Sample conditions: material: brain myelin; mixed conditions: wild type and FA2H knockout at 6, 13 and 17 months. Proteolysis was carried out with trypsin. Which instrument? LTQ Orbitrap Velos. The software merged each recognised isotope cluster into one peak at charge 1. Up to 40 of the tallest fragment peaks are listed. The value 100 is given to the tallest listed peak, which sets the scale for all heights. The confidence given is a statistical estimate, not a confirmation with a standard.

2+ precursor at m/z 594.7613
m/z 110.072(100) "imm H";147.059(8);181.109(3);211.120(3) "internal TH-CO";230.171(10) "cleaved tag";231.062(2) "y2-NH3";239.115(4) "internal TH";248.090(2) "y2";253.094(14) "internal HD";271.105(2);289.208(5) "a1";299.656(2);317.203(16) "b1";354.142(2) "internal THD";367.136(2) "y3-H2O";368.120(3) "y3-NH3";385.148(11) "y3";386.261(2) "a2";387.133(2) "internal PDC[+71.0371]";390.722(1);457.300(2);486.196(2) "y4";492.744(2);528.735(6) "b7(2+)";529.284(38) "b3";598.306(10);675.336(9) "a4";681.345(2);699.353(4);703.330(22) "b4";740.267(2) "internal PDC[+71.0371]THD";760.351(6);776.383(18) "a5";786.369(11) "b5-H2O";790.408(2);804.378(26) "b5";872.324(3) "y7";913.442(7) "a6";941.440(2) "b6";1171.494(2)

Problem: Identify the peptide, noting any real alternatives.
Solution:
1) [+229.1629]-SPDC[+71.0371]THDN (very strong)

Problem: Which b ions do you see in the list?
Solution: b1, b3, b4, b5, b6 and b7.

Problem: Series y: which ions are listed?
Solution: y2, y3, y4 and y7.

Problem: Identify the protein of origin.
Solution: Sodium/potassium-transporting ATPase subunit alpha-3 (Atp1a3, Q6PIC6), residues 218 to 225.

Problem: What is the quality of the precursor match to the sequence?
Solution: Calculation gives m/z 594.7613, hence an error of 0.0 ppm.